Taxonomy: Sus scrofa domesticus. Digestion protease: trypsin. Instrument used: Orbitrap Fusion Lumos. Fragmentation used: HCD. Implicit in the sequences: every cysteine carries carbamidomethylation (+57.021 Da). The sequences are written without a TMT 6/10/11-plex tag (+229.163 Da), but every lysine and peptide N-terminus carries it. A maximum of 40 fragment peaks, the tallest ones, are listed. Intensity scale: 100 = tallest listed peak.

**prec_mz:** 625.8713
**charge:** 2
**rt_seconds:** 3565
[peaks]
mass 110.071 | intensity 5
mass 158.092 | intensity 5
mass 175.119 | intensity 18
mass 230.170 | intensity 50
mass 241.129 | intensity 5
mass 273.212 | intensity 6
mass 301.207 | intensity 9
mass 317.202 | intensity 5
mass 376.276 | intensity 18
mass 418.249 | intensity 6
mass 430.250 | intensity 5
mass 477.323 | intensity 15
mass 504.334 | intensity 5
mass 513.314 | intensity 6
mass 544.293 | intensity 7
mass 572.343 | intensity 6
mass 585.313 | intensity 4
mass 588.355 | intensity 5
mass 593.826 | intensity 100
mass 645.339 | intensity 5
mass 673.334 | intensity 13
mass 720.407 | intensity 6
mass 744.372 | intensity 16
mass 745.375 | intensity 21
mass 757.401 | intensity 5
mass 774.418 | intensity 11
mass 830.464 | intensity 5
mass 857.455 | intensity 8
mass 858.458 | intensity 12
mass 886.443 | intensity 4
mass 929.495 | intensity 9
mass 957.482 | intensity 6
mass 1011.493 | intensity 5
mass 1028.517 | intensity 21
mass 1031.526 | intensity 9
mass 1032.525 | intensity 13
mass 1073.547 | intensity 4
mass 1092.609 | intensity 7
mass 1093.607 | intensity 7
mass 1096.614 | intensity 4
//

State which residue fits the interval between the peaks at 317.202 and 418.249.
They sit 101.047 apart, and that matches threonine (T) (residue mass 101.048).

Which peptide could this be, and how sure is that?
STLGADTK, near certain

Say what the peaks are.
230.170 = intact tag, 317.202 = b1+, 376.276 = y1+, 418.249 = b2+, 477.323 = y2+, 588.355 = b4+, 720.407 = y5+, 774.418 = b6+, 857.455 = b7-H2O+

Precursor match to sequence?
The error is -0.3 ppm relative to the theoretical m/z of 625.8715.

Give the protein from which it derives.
Lysine-specific demethylase (KDM3B, A0A8D1FZF4), residues 577 to 584 (other genes whose proteins hold it: 1).

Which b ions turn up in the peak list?
b1, b2, b4 and b6.

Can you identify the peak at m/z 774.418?
The signal at m/z 774.418 corresponds to b6+, namely the first 6 residues (STLGAD), charge 1+.